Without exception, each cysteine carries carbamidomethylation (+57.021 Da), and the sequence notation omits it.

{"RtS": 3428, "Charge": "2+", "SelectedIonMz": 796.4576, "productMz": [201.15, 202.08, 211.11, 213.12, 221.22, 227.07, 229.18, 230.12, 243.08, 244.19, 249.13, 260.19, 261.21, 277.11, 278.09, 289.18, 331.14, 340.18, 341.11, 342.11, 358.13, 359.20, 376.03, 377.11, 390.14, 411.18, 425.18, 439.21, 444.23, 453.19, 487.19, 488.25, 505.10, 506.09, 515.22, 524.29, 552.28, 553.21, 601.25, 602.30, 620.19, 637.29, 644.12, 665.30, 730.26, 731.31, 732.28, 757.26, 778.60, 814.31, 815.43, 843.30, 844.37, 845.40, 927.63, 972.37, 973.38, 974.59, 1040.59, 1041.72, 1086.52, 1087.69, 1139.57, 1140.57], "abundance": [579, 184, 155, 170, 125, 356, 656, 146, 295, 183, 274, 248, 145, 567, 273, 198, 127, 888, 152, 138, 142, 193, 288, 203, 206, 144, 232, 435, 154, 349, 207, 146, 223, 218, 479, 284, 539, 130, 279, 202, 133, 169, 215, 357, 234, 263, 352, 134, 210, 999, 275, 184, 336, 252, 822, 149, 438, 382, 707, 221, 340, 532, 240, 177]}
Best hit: LPELVLIGIEPENR - firm
Mods: none; Chemical formula: C72H122N18O22; Explained intensity: 41%; Bonds covered: 10 of 13; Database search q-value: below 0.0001; Source protein: Uncharacterized protein YbbA (ybbA, P55192); Position in protein: 58-71; Neutral mass: 1590.901 Da; Stretches of unproven order: L1-P2, P11-E12, N13-R14
Explained peaks: 289.18 -> y2; 515.22 -> y4; 644.12 -> y5; 757.26 -> y6; 814.31 -> y7; 927.63 -> y8; 1040.59 -> y9; 1139.57 -> y10; 211.11 -> b2; 340.18 -> b3; 453.19 -> b4; 552.28 -> b5; 665.30 -> b6; 778.60 -> b7; 425.18 -> a4; 524.29 -> a5; 637.29 -> a6; 553.21 -> b5 M+1; 815.43 -> y7 M+1; 1041.72 -> y9 M+1; 1140.57 -> y10 M+1

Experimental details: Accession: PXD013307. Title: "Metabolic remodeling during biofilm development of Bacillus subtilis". Sample origin: Bacillus subtilis subsp. subtilis NCIB 3610 = ATCC 6051 = DSM 10. Experimental condition: strain: NCIB 3610; material: pellicle biofilm cells; time: 32 h. Protease: trypsin. Fragmentation method: HCD. Fragment m/z values are accurate only to about 0.5.